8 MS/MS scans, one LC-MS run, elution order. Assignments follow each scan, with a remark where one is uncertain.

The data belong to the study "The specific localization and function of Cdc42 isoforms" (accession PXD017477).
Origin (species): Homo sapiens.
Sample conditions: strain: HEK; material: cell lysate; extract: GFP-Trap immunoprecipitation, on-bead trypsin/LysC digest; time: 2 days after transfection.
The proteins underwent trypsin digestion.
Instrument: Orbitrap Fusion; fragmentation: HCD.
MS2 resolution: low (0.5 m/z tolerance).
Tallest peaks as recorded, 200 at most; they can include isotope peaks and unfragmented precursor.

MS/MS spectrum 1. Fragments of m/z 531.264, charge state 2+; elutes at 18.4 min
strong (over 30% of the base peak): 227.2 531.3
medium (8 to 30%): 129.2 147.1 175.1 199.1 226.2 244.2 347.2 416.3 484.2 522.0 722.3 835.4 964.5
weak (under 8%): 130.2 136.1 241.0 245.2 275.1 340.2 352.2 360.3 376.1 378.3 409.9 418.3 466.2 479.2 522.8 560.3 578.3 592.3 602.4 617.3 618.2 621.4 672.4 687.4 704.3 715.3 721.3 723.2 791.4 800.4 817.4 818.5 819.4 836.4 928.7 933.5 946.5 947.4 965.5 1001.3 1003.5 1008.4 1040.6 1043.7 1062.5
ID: PEITHHCPK
Estimated probability: 90%
Protein match: Cell division control protein 42 homolog (CDC42, P60953)
Marked peaks: 227.2 is b(2); 244.2 is y(2); 199.1 is a(2); 835.4 is y(7); 129.2 is y(1)-H2O; 347.2 is y(3); 722.3 is y(6); 147.1 is y(1); 226.2 is y(2)-H2O; 484.2 is y(4); 964.5 is y(8); 836.4 is y(7) iso1; 818.5 is b(7); 418.3 is y(7)(2+); 621.4 is y(5); 965.5 is y(8) iso1; 723.2 is y(6) iso1; 578.3 is b(5); 340.2 is b(3); 817.4 is y(7)-H2O; 704.3 is y(6)-H2O; 715.3 is b(6); 560.3 is b(5)-H2O; 687.4 is a(6); 466.2 is y(4)-H2O; 819.4 is b(7) iso1; 946.5 is y(8)-H2O; 800.4 is b(7)-H2O

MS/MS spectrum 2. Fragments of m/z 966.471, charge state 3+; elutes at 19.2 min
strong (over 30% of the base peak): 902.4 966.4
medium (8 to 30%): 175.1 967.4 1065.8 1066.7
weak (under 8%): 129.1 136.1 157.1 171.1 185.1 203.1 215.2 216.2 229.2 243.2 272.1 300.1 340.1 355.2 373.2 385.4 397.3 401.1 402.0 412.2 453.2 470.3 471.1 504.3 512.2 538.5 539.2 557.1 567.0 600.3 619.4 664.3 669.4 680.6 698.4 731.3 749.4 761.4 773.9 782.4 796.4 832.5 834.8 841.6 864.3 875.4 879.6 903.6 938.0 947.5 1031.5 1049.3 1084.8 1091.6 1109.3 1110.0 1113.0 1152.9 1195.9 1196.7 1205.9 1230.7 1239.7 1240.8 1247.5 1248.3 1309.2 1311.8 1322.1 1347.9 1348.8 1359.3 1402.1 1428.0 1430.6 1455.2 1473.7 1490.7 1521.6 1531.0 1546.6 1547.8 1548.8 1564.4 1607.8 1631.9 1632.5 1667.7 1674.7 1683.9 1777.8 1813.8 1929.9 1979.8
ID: TTSESSSSPSASLKGPTSQESQLNAMKR picked at isotope +1
Estimated probability: 98%
Modified residues: none
Backbone bonds with an ion: 11 of 27
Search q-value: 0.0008
Protein match: Integrator complex subunit 12 (INTS12, Q96CB8)
Marked peaks: 1065.8 is y(20)(2+); 175.1 is y(1); 1347.9 is y(26)(2+); 1239.7 is y(24)(2+); 203.1 is b(2); 1152.9 is y(22)(2+); 1195.9 is y(23)(2+); 947.5 is y(8); 619.4 is y(5); 938.0 is y(17)(2+); 185.1 is b(2)-H2O; 864.3 is b(9); 1230.7 is y(24)-H2O(2+); 272.1 is b(3)-H2O; 773.9 is y(14)(2+); 401.1 is b(4)-H2O; 157.1 is y(1)-H2O; 1546.6 is y(14)

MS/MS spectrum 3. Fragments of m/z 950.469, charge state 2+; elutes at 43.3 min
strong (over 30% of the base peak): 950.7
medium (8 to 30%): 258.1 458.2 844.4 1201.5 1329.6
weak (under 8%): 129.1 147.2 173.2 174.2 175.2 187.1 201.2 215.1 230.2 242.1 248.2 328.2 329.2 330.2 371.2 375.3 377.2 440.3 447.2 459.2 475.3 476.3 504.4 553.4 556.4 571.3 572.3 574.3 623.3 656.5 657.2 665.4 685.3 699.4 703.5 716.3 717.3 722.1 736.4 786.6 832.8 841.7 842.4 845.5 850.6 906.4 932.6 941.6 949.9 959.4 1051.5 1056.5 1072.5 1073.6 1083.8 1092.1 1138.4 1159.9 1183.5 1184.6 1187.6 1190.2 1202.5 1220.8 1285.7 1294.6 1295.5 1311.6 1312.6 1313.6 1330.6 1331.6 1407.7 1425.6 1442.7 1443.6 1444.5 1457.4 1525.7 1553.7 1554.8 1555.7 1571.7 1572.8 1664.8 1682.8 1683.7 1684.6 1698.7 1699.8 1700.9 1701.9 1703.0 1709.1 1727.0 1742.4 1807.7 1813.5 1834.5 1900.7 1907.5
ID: SIQEIQELDKDD[-18.0106]ESLR
Estimated probability: 45%
Other possibilities: SIQEIQELDKD[-18.0106]DESLR [45%]
Positional isomers that this scan does not fully resolve.
Protein match: Rho GDP-dissociation inhibitor 1 (ARHGDIA, P52565)
Marked peaks, taking the likeliest candidate: 458.2 is b(4); 1329.6 is y(11); 1201.5 is y(10); 844.4 is y(7); 173.2 is a(2); 1330.6 is y(11) iso1; 1072.5 is y(9); 959.4 is y(8); 850.6 is y(14)(2+); 329.2 is b(3); 1202.5 is y(10) iso1; 1312.6 is y(11)-NH3; 1442.7 is y(12); 845.5 is y(7) iso1; 201.2 is b(2); 175.2 is y(1); 941.6 is p-H2O(2+); 1443.6 is y(12) iso1; 786.6 is y(13)(2+); 1571.7 is y(13); 571.3 is b(5); 1073.6 is y(9) iso1; 504.4 is y(4); 722.1 is y(12)(2+); 459.2 is b(4) iso1; 1313.6 is y(11)-NH3 iso1; 716.3 is y(6); 1572.8 is y(13) iso1; 440.3 is b(4)-H2O; 375.3 is y(3); 1311.6 is y(11)-H2O; 665.4 is y(11)(2+); 553.4 is b(5)-H2O; 1183.5 is y(10)-H2O; 717.3 is y(6) iso1; 699.4 is b(6); 1554.8 is y(13)-NH3; 1699.8 is y(14); 1056.5 is b(9); 1700.9 is y(14) iso1; 1425.6 is y(12)-NH3; 1553.7 is y(13)-H2O; 1682.8 is y(14)-NH3; 1683.7 is y(14)-NH3 iso1; 1555.7 is y(13)-NH3 iso1; 1525.7 is b(13)

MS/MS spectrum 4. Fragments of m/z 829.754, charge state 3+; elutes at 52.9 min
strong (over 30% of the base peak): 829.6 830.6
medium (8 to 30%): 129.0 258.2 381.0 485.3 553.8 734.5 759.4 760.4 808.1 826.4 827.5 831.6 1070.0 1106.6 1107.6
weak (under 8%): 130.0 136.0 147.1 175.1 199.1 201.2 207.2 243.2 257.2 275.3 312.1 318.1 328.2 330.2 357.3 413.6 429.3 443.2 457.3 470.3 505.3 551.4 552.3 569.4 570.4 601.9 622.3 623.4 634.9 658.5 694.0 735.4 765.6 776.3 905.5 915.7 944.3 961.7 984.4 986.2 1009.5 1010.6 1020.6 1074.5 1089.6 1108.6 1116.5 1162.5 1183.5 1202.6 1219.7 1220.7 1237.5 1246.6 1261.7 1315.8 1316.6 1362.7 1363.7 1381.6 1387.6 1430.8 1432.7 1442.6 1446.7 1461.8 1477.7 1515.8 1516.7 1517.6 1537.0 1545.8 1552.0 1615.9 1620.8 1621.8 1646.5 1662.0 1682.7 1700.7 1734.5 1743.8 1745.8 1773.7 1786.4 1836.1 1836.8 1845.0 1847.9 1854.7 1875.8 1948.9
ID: HRLVNAC[+31.9898]LAEELPHIHAFEQK
Estimated probability: 35%
Marked peaks: 826.4 is b(7); 1106.6 is y(9); 808.1 is b(14)(2+); 553.8 is y(9)(2+); 1107.6 is y(9) iso1; 129.0 is y(1)-H2O; 759.4 is y(6); 258.2 is y(2)-NH3; 381.0 is b(10)(3+); 470.3 is b(8)(2+); 147.1 is y(1); 570.4 is b(10)(2+); 413.6 is b(7)(2+); 622.3 is y(5); 275.3 is y(2); 1009.5 is y(8); 634.9 is b(11)(2+); 505.3 is y(8)(2+); 257.2 is y(2)-H2O; 551.4 is y(4); 1202.6 is y(10)-NH3; 1219.7 is y(10); 1381.6 is b(12); 1461.8 is b(13)-NH3; 1477.7 is y(12); 1615.9 is b(14)

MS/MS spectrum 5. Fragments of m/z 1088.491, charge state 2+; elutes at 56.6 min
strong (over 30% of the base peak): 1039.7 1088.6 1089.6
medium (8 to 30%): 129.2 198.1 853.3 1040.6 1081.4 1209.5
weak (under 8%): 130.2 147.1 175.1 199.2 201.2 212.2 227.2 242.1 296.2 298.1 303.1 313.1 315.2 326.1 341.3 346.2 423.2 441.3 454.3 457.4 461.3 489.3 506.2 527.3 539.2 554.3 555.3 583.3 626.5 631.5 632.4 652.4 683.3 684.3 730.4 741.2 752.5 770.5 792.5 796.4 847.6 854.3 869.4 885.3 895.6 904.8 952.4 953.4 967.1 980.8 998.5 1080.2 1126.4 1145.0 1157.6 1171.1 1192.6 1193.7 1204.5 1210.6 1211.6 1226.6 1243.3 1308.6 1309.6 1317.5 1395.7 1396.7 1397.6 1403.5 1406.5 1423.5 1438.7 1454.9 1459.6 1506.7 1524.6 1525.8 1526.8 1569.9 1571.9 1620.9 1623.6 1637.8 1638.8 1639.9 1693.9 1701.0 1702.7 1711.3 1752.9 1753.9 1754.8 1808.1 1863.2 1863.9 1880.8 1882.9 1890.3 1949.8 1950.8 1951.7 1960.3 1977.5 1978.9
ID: KS[+79.9663]QDLESVQEVGGSYWQR
Estimated probability: 95%
Modified residues: phosphorylation on S2
Backbone bonds with an ion: 13 of 17
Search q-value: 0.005
Protein match: HEAT repeat-containing protein 1 (HEATR1, Q9H583)
Marked peaks: 1039.7 is p-H3PO4(2+); 853.3 is y(7); 1209.5 is y(10); 198.1 is b(2)-H3PO4; 1081.4 is y(9); 175.1 is y(1); 1396.7 is y(12) iso1; 1395.7 is y(12); 1210.6 is y(10) iso1; 952.4 is y(8); 683.3 is b(6)-H3PO4; 854.3 is y(7) iso1; 441.3 is b(4)-H3PO4; 554.3 is b(5)-H3PO4; 796.4 is y(6); 869.4 is b(8)-H3PO4; 1308.6 is y(11); 684.3 is b(6)-H3PO4 iso1; 296.2 is b(2); 303.1 is y(2); 489.3 is y(3); 770.5 is b(7)-H3PO4; 326.1 is b(3)-H3PO4; 539.2 is b(4); 1638.8 is y(14) iso1; 1126.4 is b(10)-H3PO4; 1637.8 is y(14); 1192.6 is y(10)-NH3; 1752.9 is y(15); 1949.8 is y(17)-H3PO4; 1753.9 is y(15) iso1; 1950.8 is y(17)-H3PO4 iso1

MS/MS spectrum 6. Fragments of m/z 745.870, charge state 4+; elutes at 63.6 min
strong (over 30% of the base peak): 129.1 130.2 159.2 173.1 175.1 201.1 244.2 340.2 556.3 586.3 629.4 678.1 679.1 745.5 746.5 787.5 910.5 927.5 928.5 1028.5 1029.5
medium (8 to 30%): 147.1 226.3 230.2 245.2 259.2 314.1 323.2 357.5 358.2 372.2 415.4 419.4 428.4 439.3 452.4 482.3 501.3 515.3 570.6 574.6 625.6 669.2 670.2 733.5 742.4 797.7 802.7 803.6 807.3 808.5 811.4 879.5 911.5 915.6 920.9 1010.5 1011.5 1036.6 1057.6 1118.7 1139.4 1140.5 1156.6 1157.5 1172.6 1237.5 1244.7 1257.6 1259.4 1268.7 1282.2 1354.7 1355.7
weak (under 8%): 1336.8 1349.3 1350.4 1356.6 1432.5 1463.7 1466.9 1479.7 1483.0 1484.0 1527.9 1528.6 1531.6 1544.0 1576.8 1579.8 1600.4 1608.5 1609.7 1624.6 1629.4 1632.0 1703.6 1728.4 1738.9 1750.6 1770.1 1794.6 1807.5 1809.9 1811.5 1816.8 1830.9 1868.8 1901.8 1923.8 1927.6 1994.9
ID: QTQPPKGWLEAMEEPTQTGSNLHMLR picked at isotope +1
Estimated probability: 98%
Modified residues: none
Backbone bonds with an ion: 13 of 25
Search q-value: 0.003
Protein match: Cullin-associated NEDD8-dissociated protein 2 (CAND2, O75155)
Marked peaks: 678.1 is y(12)(2+); 629.4 is y(11)(2+); 927.5 is y(8); 1028.5 is y(9); 1029.5 is y(9) iso1; 159.2 is imm W; 175.1 is y(1); 928.5 is y(8) iso1; 556.3 is y(4); 910.5 is y(8)-NH3; 733.5 is y(13)-H2O(2+); 1156.6 is y(10); 1354.7 is y(12); 230.2 is b(2); 742.4 is y(13)(2+); 358.2 is b(3); 1157.5 is y(10) iso1; 1011.5 is y(9)-NH3; 419.4 is y(3); 911.5 is y(8)-NH3 iso1; 807.3 is y(14)(2+); 1036.6 is b(9); 1010.5 is y(9)-H2O; 1355.7 is y(12) iso1; 1257.6 is y(11); 1336.8 is y(12)-H2O; 1479.7 is b(13)-NH3

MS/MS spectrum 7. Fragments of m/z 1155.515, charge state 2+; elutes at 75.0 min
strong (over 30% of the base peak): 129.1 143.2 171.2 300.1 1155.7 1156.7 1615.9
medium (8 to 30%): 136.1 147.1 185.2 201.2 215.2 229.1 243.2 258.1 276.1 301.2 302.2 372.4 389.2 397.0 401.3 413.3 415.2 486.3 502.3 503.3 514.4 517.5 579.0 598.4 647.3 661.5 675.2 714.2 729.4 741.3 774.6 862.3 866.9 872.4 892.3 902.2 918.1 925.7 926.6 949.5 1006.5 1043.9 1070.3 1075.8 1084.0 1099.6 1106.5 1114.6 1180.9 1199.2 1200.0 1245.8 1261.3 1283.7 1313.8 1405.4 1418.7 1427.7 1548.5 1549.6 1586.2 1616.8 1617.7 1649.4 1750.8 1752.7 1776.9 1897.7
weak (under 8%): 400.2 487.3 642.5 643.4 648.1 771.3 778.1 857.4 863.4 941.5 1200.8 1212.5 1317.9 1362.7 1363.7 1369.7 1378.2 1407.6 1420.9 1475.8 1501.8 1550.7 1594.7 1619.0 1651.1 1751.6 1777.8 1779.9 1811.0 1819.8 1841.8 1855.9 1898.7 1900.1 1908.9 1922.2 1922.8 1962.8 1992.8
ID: no peptide assigned

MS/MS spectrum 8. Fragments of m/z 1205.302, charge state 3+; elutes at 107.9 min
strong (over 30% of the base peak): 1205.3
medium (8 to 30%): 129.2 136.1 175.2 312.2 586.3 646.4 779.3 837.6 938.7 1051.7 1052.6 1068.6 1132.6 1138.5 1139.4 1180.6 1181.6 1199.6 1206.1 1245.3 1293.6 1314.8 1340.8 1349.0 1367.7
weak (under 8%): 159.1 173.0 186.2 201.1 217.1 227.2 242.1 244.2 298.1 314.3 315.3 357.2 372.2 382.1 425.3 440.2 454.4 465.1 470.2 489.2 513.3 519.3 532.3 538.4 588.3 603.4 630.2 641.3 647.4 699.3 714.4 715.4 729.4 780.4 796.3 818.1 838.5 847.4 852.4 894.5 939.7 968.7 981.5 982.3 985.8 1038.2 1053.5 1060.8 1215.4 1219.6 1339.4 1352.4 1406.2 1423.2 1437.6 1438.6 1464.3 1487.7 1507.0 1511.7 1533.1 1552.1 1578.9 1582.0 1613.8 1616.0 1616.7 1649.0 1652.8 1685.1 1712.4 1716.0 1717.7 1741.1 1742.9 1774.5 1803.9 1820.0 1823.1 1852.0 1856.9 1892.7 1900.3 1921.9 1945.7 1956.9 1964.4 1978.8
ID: AEPDVKKLEDQLQGGQLEEVILQAEHELNLAR picked at isotope +1
Estimated probability: 80%
Marked peaks: 1138.5 is y(30)(3+); 1293.6 is y(11); 175.2 is y(1); 1180.6 is y(10); 586.3 is y(5); 1132.6 is y(30)-H2O(3+) or y(30)-NH3(3+); 1052.6 is y(9); 715.4 is y(6); 1053.5 is y(9) iso1; 981.5 is y(8); 1423.2 is y(25)(2+); 852.4 is y(7); 818.1 is y(14)(2+); 201.1 is b(2); 298.1 is b(3); 982.3 is y(8) iso1; 173.0 is a(2)